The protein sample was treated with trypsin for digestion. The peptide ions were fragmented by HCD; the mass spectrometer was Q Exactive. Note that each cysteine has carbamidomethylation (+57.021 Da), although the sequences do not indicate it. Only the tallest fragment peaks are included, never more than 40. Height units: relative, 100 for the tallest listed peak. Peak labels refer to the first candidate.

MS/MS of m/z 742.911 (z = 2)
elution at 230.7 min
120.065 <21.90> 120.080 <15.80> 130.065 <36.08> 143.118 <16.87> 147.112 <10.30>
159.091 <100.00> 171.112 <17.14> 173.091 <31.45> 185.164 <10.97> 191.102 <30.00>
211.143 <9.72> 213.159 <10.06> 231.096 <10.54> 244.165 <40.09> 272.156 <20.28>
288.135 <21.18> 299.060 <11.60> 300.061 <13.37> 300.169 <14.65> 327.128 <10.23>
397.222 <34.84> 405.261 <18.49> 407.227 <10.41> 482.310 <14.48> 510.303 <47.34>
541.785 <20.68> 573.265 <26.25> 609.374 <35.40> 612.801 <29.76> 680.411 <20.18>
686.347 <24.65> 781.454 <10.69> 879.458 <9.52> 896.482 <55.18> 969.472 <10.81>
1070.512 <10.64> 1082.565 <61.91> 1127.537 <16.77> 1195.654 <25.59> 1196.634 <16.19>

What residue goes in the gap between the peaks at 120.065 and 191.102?
The distance between the peaks is 71.037, which fits the residue mass of alanine (A), 71.037.

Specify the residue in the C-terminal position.
It is threonine (T).

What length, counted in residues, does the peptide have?
A total of 13 residues.

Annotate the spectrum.
120.065  y1
143.118  int VA-CO
159.091  immonium W
171.112  int VA
173.091  y2-H2O
185.164  int VL-CO
191.102  y2
211.143  int LP
213.159  int VL
231.096  int TE
272.156  y3-H2O
288.135  b2
300.169  int LW
397.222  int PLW
510.303  int LPLW
573.265  b5
609.374  int PLWLV
680.411  int PLWLVA
686.347  b6
781.454  y7-H2O
896.482  b8
1082.565  b9
1195.654  b10

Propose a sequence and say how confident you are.
WTEGVLPLWLVAT
Estimated probability: 0.99